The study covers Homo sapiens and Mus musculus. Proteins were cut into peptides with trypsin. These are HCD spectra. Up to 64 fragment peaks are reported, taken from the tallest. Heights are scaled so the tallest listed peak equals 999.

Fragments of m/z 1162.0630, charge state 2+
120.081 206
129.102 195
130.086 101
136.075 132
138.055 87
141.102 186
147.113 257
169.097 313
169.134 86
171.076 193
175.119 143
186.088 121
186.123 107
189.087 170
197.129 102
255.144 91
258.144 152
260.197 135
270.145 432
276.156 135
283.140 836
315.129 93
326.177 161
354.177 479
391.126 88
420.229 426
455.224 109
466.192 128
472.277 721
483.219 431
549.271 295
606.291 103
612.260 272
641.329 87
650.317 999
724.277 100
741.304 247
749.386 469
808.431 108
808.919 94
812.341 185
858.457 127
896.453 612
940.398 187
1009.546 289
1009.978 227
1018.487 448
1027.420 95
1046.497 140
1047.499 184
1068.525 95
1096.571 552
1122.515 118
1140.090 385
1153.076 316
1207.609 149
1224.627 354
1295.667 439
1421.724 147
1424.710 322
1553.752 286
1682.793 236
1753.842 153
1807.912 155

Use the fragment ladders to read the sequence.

Taking the precursor at m/z 1162.0630 with its charge of 2+, we get a neutral mass of 2322.111 Da.

With water plus a proton (19.018) as the starting point, the y ladder from the C-terminus reads:
y1 147.113: +128.095 = K
y2 260.197: +113.084 = L/I
y3 420.229: +160.032 = C(+57.02)
y4 549.271: +129.042 = E
y5 650.317: +101.046 = T
y6 749.386: +99.069 = V
y7 896.453: +147.067 = F
y8 1009.546: +113.093 = L/I
y9 1096.571: +87.025 = S
y10 1224.627: +128.056 = Q
y11 1295.667: +71.040 = A
y12 1424.710: +129.043 = E
y13 1553.752: +129.042 = E
y14 1682.793: +129.041 = E
y15 1753.842: +71.049 = A
Mass difference, last y ion to MH+: 569.28 = a gap that this step does not resolve

b ladder, read from the N-terminal end, beginning with a proton (1.007):
b2 189.087: +188.080 = a gap consistent with G + M, or S + T
b(n) 641.329: +452.242 = a gap that this step does not resolve

Between the cleavages of b 189.087 and y 1753.842, by the precursor mass: 381.20 = a gap that this step does not resolve

That gives [188.080 Da][381.20 Da]AEEEAQSLFVTEC(cam)LK; these steps do not settle the rest. Read L as L or I.

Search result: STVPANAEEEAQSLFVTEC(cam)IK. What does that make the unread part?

- ST: calculated 188.080, observed 188.080
- VPAN: calculated 381.201, observed 381.20
Whole peptide: calculated 2322.105 Da, measured 2322.111.

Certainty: near certain
Interpreted peaks: 147.113 = y1; 260.197 = y2; 420.229 = y3; 549.271 = y4; 650.317 = y5; 749.386 = y6; 896.453 = y7; 1009.546 = y8; 1096.571 = y9; 1224.627 = y10; 1295.667 = y11; 1424.710 = y12; 1553.752 = y13; 1682.793 = y14; 1753.842 = y15; 1018.487 = y18^2+; 189.087 = b2; 641.329 = b7; 129.102 = y1-H2O; 130.086 = y1-NH3; 1207.609 = y10-NH3; 1009.978 = y18-NH3^2+; 171.076 = b2-H2O; 270.145 = b3-H2O; 141.102 = internal-PA-CO; 169.097 = internal-PA; 169.134 = internal-VP-CO; 186.088 = internal-AN; 197.129 = internal-VP; 283.140 = internal-PAN; 315.129 = internal-NAE; 354.177 = internal-PANA; 391.126 = internal-TEC(cam); 483.219 = internal-PANAE; 612.260 = internal-PANAEE; 120.081 = imm. F